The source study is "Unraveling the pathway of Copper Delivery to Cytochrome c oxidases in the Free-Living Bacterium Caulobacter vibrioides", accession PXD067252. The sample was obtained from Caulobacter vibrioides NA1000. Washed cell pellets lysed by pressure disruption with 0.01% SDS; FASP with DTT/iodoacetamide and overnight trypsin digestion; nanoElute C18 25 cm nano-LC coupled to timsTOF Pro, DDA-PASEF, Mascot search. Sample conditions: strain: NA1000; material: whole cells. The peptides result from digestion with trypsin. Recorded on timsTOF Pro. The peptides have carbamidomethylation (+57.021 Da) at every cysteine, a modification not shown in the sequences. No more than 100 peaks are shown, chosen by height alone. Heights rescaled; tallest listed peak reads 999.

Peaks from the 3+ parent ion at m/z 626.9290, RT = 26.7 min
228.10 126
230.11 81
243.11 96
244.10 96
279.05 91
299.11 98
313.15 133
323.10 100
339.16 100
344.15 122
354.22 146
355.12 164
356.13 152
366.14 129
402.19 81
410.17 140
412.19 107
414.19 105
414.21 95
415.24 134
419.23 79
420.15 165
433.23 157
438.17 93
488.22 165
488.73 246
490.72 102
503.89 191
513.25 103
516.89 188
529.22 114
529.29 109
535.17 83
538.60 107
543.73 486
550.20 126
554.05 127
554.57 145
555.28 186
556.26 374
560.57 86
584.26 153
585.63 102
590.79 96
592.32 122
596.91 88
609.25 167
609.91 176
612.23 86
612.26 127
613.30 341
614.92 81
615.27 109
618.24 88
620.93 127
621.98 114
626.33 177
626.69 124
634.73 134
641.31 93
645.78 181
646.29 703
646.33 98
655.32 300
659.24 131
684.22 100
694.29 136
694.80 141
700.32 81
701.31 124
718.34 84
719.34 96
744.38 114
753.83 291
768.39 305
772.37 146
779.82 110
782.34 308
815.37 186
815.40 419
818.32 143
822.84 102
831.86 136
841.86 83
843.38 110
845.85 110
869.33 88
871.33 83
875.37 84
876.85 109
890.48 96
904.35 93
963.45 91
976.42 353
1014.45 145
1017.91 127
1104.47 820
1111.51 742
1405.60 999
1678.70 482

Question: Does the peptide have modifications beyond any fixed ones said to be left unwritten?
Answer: No, there is none to report.

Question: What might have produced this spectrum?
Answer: EADGTDSVECPYHGWR [secure]

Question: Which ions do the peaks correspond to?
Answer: 355.12: b4-H2O; 488.22: y7++; 543.73: y8-H2O++; 555.28: y4; 620.93: prec-H2O+++; 645.78: y10++; 694.29: y11-H2O++; 694.80: y11-NH3++; 701.31: y5-NH3; 718.34: y5; 753.83: y12++; 782.34: y13++; 815.40: y6; 875.37: y15++; 904.35: b9; 1104.47: y8; 1405.60: y11; 1678.70: y14